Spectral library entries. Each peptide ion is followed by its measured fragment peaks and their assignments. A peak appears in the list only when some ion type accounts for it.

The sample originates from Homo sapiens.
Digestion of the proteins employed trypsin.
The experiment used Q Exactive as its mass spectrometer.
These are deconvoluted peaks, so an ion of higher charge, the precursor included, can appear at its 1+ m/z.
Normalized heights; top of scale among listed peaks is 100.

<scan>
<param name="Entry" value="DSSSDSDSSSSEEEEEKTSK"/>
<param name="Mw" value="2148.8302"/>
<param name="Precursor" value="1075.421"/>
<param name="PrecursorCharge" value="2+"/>
<ms2>
<pt mz="129.103" intensity="57" ion="y1-H2O"/>
<pt mz="175.072" intensity="39" ion="a2"/>
<pt mz="203.066" intensity="48" ion="b2"/>
<pt mz="234.145" intensity="57" ion="y2"/>
<pt mz="272.088" intensity="99" ion="b3-H2O"/>
<pt mz="290.099" intensity="41" ion="b3"/>
<pt mz="335.194" intensity="100" ion="y3"/>
<pt mz="463.286" intensity="64" ion="y4"/>
<pt mz="474.147" intensity="61" ion="b5-H2O"/>
<pt mz="592.331" intensity="43" ion="y5"/>
<pt mz="1195.520" intensity="49" ion="y10"/>
<pt mz="1282.552" intensity="45" ion="y11"/>
<pt mz="1369.584" intensity="52" ion="y12"/>
<pt mz="1456.607" intensity="67" ion="y13"/>
<pt mz="2149.837" intensity="57" ion="precursor"/>
</ms2>
</scan>
Estimated probability: 99%